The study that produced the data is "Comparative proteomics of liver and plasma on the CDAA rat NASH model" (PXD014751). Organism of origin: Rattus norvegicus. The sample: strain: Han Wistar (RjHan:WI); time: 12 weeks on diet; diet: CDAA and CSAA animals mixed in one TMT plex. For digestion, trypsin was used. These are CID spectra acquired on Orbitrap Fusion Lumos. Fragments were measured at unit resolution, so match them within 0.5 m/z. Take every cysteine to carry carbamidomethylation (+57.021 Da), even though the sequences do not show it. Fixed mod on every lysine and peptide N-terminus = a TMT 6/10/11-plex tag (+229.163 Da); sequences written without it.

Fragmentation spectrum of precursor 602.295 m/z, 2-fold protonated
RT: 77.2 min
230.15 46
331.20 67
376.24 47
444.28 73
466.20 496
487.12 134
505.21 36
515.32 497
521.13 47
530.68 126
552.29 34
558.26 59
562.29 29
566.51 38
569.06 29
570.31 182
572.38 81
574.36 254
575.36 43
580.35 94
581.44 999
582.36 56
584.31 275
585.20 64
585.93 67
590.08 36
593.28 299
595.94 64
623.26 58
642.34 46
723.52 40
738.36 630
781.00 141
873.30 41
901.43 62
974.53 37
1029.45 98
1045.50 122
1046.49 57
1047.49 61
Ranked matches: {"TYEDYQR": "98%"}
Modifications: only the fixed ones; Elemental formula: C50[13C]4H79N12[15N]O18; Matched intensity: 50%; Cleavages seen: 5 of 6; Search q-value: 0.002; Protein match: Purine nucleoside phosphorylase (Pnp, P85973); Protein's organism: Rattus norvegicus; Specificity: one end was not made by the enzyme; Order not fixed by the main ion series: Y2-E3
Assigned peaks:
230.15 46 (none)
331.20 67 (b1)
376.24 47 (none)
444.28 73 (none)
466.20 496 (y3)
487.12 134 (none)
505.21 36 (none)
515.32 497 (none)
521.13 47 (none)
530.68 126 (none)
552.29 34 (none)
558.26 59 (none)
562.29 29 (none)
566.51 38 (none)
569.06 29 (none)
570.31 182 (none)
572.38 81 (none)
574.36 254 (none)
575.36 43 (none)
580.35 94 (none)
581.44 999 (y4)
582.36 56 (y4+i)
584.31 275 (none)
585.20 64 (none)
585.93 67 (none)
590.08 36 (none)
593.28 299 (prec-H2O²⁺)
595.94 64 (none)
623.26 58 (b3)
642.34 46 (none)
723.52 40 (none)
738.36 630 (b4)
781.00 141 (none)
873.30 41 (y6)
901.43 62 (b5)
974.53 37 (none)
1029.45 98 (b6)
1045.50 122 (none)
1046.49 57 (none)
1047.49 61 (none)